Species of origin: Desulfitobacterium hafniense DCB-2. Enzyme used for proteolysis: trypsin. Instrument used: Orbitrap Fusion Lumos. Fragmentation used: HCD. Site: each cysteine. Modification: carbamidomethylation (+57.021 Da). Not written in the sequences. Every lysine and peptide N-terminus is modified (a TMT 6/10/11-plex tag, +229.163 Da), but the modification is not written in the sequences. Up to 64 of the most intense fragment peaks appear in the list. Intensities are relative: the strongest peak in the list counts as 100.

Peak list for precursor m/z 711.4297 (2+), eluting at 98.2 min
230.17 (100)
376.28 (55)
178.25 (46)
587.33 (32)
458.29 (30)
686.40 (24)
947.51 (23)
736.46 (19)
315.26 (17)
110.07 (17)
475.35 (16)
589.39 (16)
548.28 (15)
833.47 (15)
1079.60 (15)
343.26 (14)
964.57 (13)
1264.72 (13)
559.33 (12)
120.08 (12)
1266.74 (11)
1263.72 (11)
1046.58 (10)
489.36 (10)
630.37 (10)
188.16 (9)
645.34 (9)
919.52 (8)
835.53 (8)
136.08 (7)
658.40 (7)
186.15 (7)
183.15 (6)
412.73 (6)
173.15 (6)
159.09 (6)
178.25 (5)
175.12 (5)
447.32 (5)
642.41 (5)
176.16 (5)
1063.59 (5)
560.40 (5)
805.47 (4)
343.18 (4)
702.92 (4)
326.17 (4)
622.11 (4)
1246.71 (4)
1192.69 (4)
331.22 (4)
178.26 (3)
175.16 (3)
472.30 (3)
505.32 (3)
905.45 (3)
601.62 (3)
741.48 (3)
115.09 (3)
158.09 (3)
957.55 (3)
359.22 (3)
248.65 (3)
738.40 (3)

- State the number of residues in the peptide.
  A total of 8 residues.

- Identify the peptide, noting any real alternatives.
  IDEVFNVK
P(correct): 99%

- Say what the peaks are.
  y1	376.28
y2	475.35
y3	589.39
y4	736.46
y5	835.53
y6	964.57
y7	1079.60
b1	343.26
b2	458.29
b3	587.33
b4	686.40
b5	833.47
b6	947.51
b7	1046.58
a1	315.26
a3	559.33
a4	658.40
a5	805.47
a6	919.52
precursor-17^2	702.92
immonium F	120.08
tag ion	230.17

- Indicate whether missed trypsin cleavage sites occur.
  No, none.